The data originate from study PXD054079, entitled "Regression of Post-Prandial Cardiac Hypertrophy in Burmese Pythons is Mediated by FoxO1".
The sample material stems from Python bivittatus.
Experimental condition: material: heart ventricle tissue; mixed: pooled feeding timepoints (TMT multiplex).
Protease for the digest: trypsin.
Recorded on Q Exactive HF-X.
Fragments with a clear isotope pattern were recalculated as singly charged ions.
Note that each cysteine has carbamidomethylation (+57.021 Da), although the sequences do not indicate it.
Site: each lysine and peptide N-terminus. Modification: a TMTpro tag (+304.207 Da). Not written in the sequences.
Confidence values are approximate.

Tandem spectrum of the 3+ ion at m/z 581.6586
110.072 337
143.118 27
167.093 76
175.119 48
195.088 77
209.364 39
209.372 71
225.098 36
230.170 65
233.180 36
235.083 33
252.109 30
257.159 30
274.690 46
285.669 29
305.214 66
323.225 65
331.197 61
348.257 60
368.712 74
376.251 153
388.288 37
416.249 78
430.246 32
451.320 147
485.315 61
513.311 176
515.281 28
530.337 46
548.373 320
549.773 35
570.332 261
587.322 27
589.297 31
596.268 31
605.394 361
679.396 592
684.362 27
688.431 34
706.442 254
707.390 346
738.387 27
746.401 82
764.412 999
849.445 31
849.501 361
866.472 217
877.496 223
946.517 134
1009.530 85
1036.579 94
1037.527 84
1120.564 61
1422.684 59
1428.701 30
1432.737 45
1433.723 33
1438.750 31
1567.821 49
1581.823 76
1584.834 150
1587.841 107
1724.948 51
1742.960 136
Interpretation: AHGHGICTGPK (almost certain, 99%)
Mods: only the fixed ones
Molecular formula: C63[13C]14H125N19[15N]4O20S
Precursor error: -0.2 ppm
Backbone bonds with an ion: 10 of 10
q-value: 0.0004
Measured neutral mass: 1741.954 Da
Residues whose order the peaks leave open: none
Interpreted peaks: 110.07 is imm H, 167.09 is internal HG-CO, 195.09 is internal HG, 252.11 is internal GHG, 257.16 is b2 2+, 274.69 is y2 2+, 285.67 is b3 2+, 305.21 is intact tag, 348.26 is a1, 376.25 is b1, 430.25 is b6-H2O 2+, 451.32 is y1, 485.32 is a2, 513.31 is b2, 548.37 is y2, 570.33 is b3, 587.32 is y8 2+, 589.30 is b9-H2O 2+, 605.39 is y3, 679.40 is a4, 684.36 is y10 2+, 688.43 is y4-H2O, 706.44 is y4, 707.39 is b4, 746.40 is b5-H2O, 764.41 is b5, 849.45 is y5-NH3, 849.50 is a6, 866.47 is y5, 877.50 is b6, 1009.53 is a7, 1036.58 is y7, 1037.53 is b7, 1120.56 is b8-H2O, 1742.96 is prec